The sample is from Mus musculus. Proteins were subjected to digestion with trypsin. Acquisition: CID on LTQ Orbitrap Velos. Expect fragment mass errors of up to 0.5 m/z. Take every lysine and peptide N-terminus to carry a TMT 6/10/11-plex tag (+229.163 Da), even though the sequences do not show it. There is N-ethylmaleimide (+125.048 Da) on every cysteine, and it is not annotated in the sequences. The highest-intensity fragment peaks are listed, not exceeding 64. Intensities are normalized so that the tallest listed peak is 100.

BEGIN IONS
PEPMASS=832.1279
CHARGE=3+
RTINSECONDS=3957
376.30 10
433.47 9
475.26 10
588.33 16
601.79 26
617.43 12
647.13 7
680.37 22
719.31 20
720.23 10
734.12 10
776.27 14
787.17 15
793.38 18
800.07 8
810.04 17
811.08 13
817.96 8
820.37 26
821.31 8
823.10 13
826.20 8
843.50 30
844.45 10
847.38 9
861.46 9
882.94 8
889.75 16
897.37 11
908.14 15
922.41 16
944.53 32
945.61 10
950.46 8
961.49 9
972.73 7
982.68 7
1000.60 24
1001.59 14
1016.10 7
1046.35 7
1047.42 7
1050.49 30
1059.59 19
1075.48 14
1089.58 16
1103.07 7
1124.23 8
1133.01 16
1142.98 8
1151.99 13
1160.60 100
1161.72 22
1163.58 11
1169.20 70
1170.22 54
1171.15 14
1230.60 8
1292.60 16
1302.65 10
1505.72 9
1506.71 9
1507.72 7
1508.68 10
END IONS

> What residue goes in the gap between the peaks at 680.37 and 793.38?
The match is leucine or isoleucine (L/I): gap 113.01, residue mass 113.08.

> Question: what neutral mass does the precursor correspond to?
First m/z − 1.00728, then × 3: 2493.362 Da.

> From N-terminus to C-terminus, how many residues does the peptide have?
17 residues long.

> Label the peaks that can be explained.
y5 847.38, y6 +N 961.49, y7 +Q 1089.58, y8++ +L 601.79, y11++ +QIE 787.17, y13++ +LE 908.14, y14++ +E 972.73, y15++ +S 1016.10, y16++ +S 1059.59, b4 680.37, b5 +L 793.38, b6 +E 922.41, b7 +Q 1050.49, b8 +I 1163.58, b9 +E 1292.60, b15++ 1103.07, b16++ +D 1160.60, y6-NH3 944.53, prec-H2O+++ 826.20, y6-NH3 iso1 945.61

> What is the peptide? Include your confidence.
FSSELEQIELQNSIKDR
Posterior probability: 99%

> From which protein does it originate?
Translation machinery-associated protein 16 (Tma16, Q9CR02), residues 85 to 101.

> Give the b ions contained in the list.
b4, b5, b6, b7, b8, b9, b15 and b16.

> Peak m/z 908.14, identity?
At m/z 908.14 the ion is y13++, which denotes the last 13 residues (LEQIELQNSIKDR), charge 2+.